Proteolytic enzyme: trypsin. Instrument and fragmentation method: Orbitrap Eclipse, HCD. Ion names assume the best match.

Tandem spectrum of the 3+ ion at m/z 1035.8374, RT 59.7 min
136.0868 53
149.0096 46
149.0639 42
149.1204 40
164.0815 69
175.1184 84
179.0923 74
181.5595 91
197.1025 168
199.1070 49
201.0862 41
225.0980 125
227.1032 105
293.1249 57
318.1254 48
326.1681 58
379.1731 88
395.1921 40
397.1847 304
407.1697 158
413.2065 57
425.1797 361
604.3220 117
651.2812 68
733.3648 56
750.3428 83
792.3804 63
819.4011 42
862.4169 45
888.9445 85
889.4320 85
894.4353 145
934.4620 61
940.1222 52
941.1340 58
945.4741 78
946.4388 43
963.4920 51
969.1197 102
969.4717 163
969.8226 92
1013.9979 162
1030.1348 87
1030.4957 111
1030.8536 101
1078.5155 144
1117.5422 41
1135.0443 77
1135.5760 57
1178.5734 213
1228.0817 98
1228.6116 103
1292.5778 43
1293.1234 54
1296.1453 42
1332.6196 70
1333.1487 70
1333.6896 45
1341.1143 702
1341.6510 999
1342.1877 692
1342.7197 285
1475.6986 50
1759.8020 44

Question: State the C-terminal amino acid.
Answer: It is arginine (R).

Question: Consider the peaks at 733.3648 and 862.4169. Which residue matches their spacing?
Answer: Spacing 129.0521 -> glutamate (E), residue mass 129.0426.

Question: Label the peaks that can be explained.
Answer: 175.1184 is y1 +R, 604.3220 is y5, 733.3648 is y6 +E, 862.4169 is y7 +E, 945.4741 is y16++, 1013.9979 is y17++ +H, 1078.5155 is y18++ +E, 1135.0443 is y19++ +I, 1178.5734 is y20++ +S, 940.1222 is y24+++, 201.0862 is b2 +AE, 425.1797 is b4 +SH, 651.2812 is b6 +PE, 750.3428 is b7 +V, 318.1254 is y2-NH3, 1475.6986 is y12-NH3, 1759.8020 is y15-NH3, 407.1697 is b4-H2O, 397.1847 is a4, 326.1681 is internal-PEV

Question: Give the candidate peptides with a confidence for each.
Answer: AESHPEVSIEHLGQVVQC[Carbamidomethyl]SREEGLVC[Carbamidomethyl]R
Probability correct: 99%